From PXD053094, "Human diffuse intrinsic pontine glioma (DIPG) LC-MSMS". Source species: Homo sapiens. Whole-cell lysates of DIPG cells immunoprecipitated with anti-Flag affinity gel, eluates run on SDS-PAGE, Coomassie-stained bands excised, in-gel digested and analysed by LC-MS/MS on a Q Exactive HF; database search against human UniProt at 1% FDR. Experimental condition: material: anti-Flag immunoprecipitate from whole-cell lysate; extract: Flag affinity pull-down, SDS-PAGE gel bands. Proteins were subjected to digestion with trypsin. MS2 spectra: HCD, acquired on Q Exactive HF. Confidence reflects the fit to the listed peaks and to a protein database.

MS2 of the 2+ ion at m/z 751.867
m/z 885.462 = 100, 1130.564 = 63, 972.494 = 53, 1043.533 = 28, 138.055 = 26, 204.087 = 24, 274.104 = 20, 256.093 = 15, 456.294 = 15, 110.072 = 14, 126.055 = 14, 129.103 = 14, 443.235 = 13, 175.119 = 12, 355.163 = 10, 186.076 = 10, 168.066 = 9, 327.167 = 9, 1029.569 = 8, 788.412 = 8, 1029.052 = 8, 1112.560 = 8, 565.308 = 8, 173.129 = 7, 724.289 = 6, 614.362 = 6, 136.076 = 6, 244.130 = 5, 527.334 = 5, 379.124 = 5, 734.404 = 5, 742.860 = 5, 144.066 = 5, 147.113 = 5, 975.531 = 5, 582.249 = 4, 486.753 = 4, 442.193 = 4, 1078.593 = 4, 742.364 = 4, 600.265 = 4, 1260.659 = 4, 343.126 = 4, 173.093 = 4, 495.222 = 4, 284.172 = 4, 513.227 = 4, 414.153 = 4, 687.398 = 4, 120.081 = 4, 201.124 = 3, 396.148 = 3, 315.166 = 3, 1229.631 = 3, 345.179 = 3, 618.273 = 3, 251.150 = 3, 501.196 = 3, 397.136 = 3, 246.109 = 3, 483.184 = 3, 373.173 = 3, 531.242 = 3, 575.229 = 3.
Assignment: GDTVSASPC(+71.04)SAPLAR
Conf.: probable
Calculated mass: 1501.7195 Da; Explained intensity: 62%; Bonds covered: 10 of 14; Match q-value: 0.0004; Organism: Homo sapiens; Residues whose order the peaks leave open: G1-T3, P12-A14
Marked peaks: 173.129 -> int TV-28, 175.119 -> y1, 201.124 -> int TV, 246.109 -> a3, 256.093 -> b3-18, 274.104 -> b3, 345.179 -> a4, 355.163 -> b4-18, 373.173 -> b4, 442.193 -> b5-18, 443.235 -> y8^2, 456.294 -> y4, 486.753 -> y9^2, 513.227 -> b6-18, 527.334 -> y5, 531.242 -> b6, 600.265 -> b7-18, 614.362 -> y6, 618.273 -> b7, 742.860 -> p-18^2, 788.412 -> y7, 885.462 -> y8, 972.494 -> y9, 1043.533 -> y10, 1112.560 -> y11-18, 1130.564 -> y11, 1229.631 -> y12